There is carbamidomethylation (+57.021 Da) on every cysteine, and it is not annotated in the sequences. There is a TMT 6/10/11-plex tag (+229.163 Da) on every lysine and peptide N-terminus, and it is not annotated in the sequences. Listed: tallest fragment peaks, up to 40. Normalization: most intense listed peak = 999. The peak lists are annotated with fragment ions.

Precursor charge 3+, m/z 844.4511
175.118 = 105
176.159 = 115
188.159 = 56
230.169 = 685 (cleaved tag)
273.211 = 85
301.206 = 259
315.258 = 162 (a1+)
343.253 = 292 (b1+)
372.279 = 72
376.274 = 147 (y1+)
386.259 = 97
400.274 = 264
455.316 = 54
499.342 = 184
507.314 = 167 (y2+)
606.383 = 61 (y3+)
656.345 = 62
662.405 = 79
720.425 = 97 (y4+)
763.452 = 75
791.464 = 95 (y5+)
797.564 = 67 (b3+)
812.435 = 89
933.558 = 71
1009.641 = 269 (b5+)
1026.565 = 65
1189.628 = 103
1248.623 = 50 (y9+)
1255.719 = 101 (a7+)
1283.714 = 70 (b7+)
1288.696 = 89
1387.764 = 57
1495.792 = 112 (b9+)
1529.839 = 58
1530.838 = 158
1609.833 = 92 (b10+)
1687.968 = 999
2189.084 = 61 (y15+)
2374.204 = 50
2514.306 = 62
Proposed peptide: LPKPDNCPDNMANVMK (0.99)
Calculated mass: 2530.3315 Da
Precursor mass error: +0.0 ppm
Share of listed intensity explained: 43%
Bonds covered: 11 of 15
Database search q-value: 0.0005
Organism: Nematostella vectensis
Observed mass: 2530.331 Da
Residues whose order the peaks leave open: P2-K3, P4-D5, N6-C7, P8-D9

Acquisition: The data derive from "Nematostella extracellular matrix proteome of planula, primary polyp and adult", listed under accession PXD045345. Source organism: Nematostella vectensis. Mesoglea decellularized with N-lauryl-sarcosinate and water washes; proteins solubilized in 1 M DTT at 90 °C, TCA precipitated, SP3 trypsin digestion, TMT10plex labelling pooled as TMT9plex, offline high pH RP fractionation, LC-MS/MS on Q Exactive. Conditions of this sample: material: decellularized mesoglea (extracellular matrix). Proteins were cut into peptides with trypsin. Instrument | Q Exactive.